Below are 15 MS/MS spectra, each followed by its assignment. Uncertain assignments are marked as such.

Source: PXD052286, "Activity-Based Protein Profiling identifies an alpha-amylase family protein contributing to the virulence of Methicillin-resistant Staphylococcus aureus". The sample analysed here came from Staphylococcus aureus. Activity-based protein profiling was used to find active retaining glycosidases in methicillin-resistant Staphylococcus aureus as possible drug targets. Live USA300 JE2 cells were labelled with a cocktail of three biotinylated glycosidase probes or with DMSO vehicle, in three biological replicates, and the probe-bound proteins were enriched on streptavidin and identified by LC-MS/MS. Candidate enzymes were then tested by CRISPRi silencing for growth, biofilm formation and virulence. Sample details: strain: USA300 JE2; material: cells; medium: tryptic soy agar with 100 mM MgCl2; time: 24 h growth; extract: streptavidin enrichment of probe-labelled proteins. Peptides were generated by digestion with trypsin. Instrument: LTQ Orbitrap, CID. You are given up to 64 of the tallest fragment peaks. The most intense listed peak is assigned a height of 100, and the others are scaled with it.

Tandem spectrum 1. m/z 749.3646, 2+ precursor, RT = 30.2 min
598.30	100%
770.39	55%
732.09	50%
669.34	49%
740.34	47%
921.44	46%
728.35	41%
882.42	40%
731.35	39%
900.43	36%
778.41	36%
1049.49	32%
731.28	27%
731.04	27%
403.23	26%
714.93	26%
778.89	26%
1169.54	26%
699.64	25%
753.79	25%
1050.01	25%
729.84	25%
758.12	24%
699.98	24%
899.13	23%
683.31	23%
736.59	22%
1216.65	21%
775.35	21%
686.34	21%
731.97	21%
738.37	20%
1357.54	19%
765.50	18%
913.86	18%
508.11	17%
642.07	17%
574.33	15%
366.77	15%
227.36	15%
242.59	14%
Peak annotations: y4 = 598.30, y5 = 669.34, y6 = 770.39, b7 = 728.35, b9 = 900.43, b9-H2O = 882.42
Ranked matches:
  ALEEGDITAPYYR	65%

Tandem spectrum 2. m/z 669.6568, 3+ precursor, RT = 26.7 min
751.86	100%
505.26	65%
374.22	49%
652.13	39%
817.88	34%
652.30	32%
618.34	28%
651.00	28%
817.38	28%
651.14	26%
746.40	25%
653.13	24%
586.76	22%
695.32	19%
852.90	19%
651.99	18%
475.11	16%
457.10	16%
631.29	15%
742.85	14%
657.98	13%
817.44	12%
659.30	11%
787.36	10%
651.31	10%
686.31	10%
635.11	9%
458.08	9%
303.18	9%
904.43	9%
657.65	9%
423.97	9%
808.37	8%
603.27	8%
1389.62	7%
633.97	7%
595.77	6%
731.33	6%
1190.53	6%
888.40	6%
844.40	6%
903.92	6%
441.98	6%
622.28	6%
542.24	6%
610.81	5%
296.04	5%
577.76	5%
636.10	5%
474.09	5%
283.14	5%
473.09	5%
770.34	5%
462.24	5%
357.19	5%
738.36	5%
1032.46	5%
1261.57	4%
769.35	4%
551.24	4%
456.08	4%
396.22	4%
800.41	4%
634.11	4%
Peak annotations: y2 = 303.18, y3 = 374.22, y4 = 505.26, y5 = 618.34, y6 = 746.40, y7 = 817.44, y12^2+ = 610.81, y19^2+ = 903.92, b7 = 659.30, b9 = 787.36, b10 = 888.40, b12 = 1032.46, b14 = 1190.53, b15 = 1261.57, b16 = 1389.62, y3-NH3 = 357.19, y7-NH3 = 800.41, b9-H2O = 769.35, b9-NH3 = 770.34, y19^2+ isotope = 904.43
Ranked matches:
  LSN(deam)GNTAGATGSSAAQIMAQR	75%
  LSNGN(deam)TAGATGSSAAQIMAQR	20%

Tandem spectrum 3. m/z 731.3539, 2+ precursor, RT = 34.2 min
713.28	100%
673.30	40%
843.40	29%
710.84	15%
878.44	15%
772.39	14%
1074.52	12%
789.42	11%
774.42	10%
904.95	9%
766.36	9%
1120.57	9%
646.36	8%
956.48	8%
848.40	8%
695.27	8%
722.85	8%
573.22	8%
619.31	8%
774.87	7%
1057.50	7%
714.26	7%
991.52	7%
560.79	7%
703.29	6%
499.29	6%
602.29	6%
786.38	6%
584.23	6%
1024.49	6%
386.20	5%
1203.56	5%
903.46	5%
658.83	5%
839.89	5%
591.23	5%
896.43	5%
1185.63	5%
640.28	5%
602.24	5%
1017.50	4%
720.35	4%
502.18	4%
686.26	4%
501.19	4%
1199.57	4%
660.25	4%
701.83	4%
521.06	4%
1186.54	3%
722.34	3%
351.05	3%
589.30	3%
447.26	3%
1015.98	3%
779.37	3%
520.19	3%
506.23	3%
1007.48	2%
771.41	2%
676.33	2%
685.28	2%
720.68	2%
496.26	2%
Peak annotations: y6 = 673.30, y7 = 786.38, y8 = 843.40, y9 = 956.48, y11 = 1199.57, b4 = 506.23, b5 = 619.31, b6 = 676.33, b7 = 789.42, b10 = 1120.57, b5-NH3 = 602.29, b7-H2O = 771.41, b7-NH3 = 772.39, p-H2O^2+ = 722.34
Ranked matches:
  YVNELGLPAYDAH	99%

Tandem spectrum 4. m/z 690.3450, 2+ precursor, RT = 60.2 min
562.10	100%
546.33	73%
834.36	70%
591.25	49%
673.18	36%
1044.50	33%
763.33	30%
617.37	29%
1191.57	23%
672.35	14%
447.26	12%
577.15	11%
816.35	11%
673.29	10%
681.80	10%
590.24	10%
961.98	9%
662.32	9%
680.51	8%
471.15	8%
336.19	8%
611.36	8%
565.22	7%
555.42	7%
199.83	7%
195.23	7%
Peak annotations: y3 = 336.19, y5 = 546.33, y6 = 617.37, b8 = 763.33, b9 = 834.36, b11 = 1044.50, b12 = 1191.57, b9-H2O = 816.35
Ranked matches:
  YGDGAADIAPIFGL	90%

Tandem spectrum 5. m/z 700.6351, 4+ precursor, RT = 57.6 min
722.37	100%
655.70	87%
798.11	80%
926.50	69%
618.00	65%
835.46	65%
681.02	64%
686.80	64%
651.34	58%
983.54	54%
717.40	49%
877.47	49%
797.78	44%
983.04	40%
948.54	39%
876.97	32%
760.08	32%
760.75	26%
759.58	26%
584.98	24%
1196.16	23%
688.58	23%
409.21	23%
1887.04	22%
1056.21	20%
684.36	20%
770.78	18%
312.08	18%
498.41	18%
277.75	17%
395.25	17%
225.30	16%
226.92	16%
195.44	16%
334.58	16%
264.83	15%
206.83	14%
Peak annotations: y3 = 409.21, y5 = 651.34, y6 = 722.37, y7 = 835.46, y8 = 948.54, y13^2+ = 717.40, b18^2+ = 876.97, b19^2+ = 926.50, b20^2+ = 983.04, b24^2+ = 1196.16, b18^2+ isotope = 877.47, b20^2+ isotope = 983.54
Ranked matches:
  AAGSPVVLKPSEETPFAAVILAEIFDK	90%

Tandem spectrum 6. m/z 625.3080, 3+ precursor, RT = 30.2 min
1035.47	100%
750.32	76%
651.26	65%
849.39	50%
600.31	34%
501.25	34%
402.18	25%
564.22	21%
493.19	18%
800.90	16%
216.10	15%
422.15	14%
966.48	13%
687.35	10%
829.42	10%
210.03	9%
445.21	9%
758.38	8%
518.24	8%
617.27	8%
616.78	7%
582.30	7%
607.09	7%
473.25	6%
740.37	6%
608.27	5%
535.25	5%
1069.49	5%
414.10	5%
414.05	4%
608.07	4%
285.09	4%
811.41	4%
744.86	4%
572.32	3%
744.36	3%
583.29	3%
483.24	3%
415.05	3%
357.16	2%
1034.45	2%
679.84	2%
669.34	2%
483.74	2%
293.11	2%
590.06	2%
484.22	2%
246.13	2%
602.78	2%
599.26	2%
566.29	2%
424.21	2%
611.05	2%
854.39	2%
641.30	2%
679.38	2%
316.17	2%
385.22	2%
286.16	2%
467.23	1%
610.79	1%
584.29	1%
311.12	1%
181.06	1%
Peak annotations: y3 = 467.23, y4 = 566.29, y5 = 679.38, y11^2+ = 679.84, y12^2+ = 744.36, y13^2+ = 800.90, a2 = 246.13, y12^2+ isotope = 744.86
Ranked matches:
  C(cam)LLENEHGEILVYER	65%

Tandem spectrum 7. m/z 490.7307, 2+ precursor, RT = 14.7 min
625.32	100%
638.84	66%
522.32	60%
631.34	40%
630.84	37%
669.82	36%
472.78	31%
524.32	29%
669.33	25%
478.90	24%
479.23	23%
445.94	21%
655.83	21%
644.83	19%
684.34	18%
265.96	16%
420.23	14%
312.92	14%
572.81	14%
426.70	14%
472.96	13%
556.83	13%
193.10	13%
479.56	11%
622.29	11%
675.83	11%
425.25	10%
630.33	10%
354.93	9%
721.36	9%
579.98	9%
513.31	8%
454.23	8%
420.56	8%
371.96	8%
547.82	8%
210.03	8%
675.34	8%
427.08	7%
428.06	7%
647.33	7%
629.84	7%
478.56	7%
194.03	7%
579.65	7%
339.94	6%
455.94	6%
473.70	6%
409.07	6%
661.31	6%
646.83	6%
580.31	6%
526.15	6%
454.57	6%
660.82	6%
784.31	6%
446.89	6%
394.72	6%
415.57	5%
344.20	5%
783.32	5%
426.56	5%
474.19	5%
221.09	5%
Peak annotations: y5 = 622.29, y6 = 721.36, y7^2+ = 426.70
Ranked matches:
  GAMVQESMK	65%

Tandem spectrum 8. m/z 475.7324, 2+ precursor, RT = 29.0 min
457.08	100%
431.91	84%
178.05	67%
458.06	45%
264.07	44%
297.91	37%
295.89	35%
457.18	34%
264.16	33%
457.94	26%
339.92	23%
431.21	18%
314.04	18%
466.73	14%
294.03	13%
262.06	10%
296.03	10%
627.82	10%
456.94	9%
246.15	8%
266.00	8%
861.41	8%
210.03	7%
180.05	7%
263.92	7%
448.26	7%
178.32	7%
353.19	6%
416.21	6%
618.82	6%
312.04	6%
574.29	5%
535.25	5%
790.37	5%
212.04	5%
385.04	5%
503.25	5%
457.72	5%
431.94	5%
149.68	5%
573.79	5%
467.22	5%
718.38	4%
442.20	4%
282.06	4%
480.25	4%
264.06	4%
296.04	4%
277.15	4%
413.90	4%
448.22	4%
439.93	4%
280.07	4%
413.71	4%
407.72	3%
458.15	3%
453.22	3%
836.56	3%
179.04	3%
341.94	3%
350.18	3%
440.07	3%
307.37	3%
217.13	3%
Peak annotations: y4 = 448.22, y5 = 535.25, b5 = 416.21, b6 = 503.25, b8 = 790.37, b9 = 861.41, p-H2O^2+ = 466.73, p-NH3^2+ = 467.22
Ranked matches:
  TGVSASTWAA	65%

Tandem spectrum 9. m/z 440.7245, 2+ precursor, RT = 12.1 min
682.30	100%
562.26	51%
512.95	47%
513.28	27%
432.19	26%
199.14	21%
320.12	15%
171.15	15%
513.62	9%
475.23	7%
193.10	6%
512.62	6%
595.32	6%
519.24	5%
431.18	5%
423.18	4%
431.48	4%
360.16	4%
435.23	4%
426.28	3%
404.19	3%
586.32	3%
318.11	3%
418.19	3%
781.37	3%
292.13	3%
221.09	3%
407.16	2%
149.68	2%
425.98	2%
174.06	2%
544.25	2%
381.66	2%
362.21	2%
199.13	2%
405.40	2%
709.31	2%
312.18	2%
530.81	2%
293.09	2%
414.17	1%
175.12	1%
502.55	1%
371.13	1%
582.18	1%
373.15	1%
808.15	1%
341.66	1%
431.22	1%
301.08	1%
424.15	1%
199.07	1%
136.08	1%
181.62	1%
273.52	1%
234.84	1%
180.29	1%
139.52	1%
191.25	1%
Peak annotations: no assignments
Ranked matches: no peptide assigned

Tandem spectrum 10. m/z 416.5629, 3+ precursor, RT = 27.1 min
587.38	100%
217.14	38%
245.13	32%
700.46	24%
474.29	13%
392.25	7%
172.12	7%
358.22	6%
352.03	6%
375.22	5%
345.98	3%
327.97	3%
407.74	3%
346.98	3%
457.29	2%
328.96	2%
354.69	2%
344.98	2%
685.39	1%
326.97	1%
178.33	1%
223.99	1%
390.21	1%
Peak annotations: y7^2+ = 354.69, y8^2+ = 390.21
Ranked matches:
  GQVLAAPGSITPH	55%

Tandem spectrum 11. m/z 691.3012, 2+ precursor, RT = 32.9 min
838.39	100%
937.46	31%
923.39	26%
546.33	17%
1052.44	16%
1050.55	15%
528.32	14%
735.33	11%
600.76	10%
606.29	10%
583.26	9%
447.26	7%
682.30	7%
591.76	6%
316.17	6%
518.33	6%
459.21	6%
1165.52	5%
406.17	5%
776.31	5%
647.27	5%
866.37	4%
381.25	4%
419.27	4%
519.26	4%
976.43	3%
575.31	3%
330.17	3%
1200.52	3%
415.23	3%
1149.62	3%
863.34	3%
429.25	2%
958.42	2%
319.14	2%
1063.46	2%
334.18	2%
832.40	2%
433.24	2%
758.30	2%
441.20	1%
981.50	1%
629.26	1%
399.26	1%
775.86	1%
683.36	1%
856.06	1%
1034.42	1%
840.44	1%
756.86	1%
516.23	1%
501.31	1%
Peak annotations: y2 = 319.14, y3 = 406.17, y4 = 519.26, y5 = 606.29, y6 = 735.33, y7 = 866.37, y8 = 923.39, y9 = 1052.44, y10 = 1165.52, y10^2+ = 583.26, b3 = 330.17, b4 = 459.21, b5 = 516.23, b6 = 647.27, b7 = 776.31, b8 = 863.34, b9 = 976.43, b10 = 1063.46, b11 = 1200.52, b11^2+ = 600.76, y9-H2O = 1034.42, b4-H2O = 441.20, b6-H2O = 629.26, b7-H2O = 758.30, b9-H2O = 958.42, b11-H2O^2+ = 591.76, p-H2O^2+ = 682.30
Ranked matches:
  TDIEGMESLSHY	99%

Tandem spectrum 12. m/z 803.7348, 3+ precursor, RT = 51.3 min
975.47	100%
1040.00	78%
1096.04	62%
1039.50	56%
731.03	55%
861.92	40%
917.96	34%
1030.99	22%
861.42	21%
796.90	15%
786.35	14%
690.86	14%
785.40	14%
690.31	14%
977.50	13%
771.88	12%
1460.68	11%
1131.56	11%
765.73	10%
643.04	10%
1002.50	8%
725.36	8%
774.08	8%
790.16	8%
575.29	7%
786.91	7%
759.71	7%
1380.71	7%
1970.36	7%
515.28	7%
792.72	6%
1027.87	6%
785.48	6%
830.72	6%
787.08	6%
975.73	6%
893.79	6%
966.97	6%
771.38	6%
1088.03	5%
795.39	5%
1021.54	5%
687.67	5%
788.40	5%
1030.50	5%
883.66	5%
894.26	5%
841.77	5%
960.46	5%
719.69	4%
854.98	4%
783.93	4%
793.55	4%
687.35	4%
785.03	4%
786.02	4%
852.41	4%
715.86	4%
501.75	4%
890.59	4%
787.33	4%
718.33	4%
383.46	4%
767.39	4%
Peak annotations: y5 = 687.35, y6 = 788.40, y8 = 1002.50, y8^2+ = 501.75, y12^2+ = 796.90, y13^2+ = 861.42, y14^2+ = 917.96, y15^2+ = 975.47, y16^2+ = 1039.50, y17^2+ = 1096.04, y17^3+ = 731.03, y18^2+ = 1131.56, b5 = 575.29, y6-NH3 = 771.38, y13-H2O^2+ = 852.41, y15-NH3^2+ = 966.97, y16-H2O^2+ = 1030.50, y16-NH3^2+ = 1030.99, y13^2+ isotope = 861.92, y16^2+ isotope = 1040.00
Ranked matches:
  FALQDLEYQWIDVTQHQFK	99%

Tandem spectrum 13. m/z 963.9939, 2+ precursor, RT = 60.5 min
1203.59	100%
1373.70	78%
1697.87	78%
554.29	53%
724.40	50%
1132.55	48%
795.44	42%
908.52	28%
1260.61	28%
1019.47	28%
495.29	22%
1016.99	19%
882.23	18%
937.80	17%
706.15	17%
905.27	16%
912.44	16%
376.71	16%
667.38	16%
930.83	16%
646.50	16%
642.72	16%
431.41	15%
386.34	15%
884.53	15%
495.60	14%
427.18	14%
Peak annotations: y5 = 554.29, y6 = 667.38, y7 = 724.40, y8 = 795.44, y9 = 908.52, b9 = 1019.47, b10 = 1132.55, b11 = 1203.59, b12 = 1260.61, b13 = 1373.70, b16 = 1697.87
Ranked matches:
  DLNLAEEAYLAGLPQVPN	90%

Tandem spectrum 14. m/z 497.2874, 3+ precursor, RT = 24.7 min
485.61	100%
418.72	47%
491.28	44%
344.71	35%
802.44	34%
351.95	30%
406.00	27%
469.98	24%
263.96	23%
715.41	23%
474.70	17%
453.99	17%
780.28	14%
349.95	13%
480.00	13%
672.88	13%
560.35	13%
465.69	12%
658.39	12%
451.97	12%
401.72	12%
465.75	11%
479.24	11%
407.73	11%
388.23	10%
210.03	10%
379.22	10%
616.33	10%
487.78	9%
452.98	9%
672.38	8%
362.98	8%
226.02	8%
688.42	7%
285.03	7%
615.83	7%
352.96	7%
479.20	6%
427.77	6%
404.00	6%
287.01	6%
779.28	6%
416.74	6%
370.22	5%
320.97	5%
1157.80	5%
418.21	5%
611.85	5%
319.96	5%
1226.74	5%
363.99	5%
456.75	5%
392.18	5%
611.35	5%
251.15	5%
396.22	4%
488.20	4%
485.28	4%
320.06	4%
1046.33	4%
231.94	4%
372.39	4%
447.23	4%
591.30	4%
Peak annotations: y6 = 658.39, y7 = 715.41, y8 = 802.44, y8^2+ = 401.72, y9^2+ = 465.75, b2 = 251.15, b5 = 560.35, b6 = 688.42, b6^2+ = 344.71, b7^2+ = 388.23, b8^2+ = 416.74, b12^2+ = 615.83, b13^2+ = 672.38, y9-H2O^2+ = 456.75, y12-H2O^2+ = 611.35, b7-H2O^2+ = 379.22, b8-H2O^2+ = 407.73, p-H2O^3+ = 491.28, y12-H2O^2+ isotope = 611.85, b12^2+ isotope = 616.33, b13^2+ isotope = 672.88
Ranked matches:
  IHLPVQSGNNAVLK	99%

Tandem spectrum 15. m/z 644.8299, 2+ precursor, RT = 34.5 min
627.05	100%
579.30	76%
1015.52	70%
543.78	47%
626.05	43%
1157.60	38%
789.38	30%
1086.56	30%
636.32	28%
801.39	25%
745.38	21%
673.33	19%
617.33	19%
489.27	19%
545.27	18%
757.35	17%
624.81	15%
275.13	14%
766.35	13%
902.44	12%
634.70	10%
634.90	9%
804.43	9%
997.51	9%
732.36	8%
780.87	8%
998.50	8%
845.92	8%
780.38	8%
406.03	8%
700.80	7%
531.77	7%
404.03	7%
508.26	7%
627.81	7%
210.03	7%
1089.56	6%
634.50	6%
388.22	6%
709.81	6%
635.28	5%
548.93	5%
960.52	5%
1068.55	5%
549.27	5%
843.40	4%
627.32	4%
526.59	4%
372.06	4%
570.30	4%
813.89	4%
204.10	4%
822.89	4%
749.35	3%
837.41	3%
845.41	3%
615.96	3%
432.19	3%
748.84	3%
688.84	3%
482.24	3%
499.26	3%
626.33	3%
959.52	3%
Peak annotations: y7 = 804.43, y9 = 960.52, y10 = 1089.56, b9 = 959.52, p-NH3^2+ = 636.32
Ranked matches:
  AQEGVTFLISSH	40%